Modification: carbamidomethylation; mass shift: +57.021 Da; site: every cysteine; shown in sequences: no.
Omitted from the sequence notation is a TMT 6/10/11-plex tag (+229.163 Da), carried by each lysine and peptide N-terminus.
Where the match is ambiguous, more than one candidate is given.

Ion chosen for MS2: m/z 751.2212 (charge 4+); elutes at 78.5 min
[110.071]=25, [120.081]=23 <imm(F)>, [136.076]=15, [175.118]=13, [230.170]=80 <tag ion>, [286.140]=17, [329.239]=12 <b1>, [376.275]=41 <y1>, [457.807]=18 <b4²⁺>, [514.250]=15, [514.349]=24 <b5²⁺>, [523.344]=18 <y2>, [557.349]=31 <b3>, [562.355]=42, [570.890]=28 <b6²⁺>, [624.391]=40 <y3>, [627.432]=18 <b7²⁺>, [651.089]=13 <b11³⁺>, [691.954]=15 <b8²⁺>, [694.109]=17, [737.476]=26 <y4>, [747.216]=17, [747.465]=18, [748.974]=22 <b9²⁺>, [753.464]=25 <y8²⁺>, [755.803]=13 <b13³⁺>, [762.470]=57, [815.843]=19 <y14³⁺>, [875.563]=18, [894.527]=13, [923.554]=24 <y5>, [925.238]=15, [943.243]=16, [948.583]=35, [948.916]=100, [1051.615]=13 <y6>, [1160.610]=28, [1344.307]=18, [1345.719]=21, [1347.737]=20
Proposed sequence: VLDKILIENPKQWLTFK (confident)
Modifications: only the fixed ones
Precursor mass error: +0.2 ppm
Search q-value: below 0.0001
Protein: N-acetyltaurine hydrolase (Pter, Q60866)
Position in protein: 333-349
Precursor neutral mass: 3000.856 Da

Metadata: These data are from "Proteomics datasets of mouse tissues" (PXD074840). Material from Mus musculus was analysed. Recorded for this sample: strain: C57BL/6N; sex: male and female mixed in TMT set. Protease used: trypsin. The instrument in this experiment was Orbitrap Exploris 240; ions were fragmented by HCD.